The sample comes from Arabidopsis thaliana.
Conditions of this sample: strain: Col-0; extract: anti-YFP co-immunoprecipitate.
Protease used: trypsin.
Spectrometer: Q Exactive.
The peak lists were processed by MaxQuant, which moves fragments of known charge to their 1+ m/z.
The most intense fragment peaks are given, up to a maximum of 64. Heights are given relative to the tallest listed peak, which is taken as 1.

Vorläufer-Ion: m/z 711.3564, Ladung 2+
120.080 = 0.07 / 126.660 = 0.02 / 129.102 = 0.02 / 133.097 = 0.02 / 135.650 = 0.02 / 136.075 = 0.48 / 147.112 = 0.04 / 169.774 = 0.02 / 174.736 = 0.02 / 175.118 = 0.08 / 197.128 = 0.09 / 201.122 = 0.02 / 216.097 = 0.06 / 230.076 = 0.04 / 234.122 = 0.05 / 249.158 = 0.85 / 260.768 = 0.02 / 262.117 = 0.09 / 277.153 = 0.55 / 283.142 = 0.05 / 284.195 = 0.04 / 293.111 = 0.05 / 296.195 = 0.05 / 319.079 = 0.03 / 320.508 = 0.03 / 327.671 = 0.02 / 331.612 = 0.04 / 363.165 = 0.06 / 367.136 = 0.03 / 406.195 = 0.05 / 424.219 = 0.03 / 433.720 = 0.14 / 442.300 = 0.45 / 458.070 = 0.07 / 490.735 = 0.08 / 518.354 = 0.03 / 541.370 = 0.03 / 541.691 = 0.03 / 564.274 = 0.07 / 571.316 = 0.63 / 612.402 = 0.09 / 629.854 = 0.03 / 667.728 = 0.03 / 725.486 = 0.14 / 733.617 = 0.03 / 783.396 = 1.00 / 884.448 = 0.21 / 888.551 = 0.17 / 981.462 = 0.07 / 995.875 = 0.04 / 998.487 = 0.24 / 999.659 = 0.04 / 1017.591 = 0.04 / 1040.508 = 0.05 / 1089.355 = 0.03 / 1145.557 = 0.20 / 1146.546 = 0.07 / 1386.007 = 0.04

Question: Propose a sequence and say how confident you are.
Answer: LYFNTPDGPLER (very high)

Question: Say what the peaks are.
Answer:
120.080	imm(F)
136.075	imm(Y)
175.118	y1
216.097	int NT
234.122	int FN-CO
249.158	a2
262.117	int FN
277.153	b2
363.165	int FNT
424.219	b3
433.720	y8-H2O²⁺
490.735	y9-H2O²⁺
564.274	y10-H2O²⁺
571.316	y5
783.396	y7
884.448	y8
981.462	y9-NH3
998.487	y9
1145.557	y10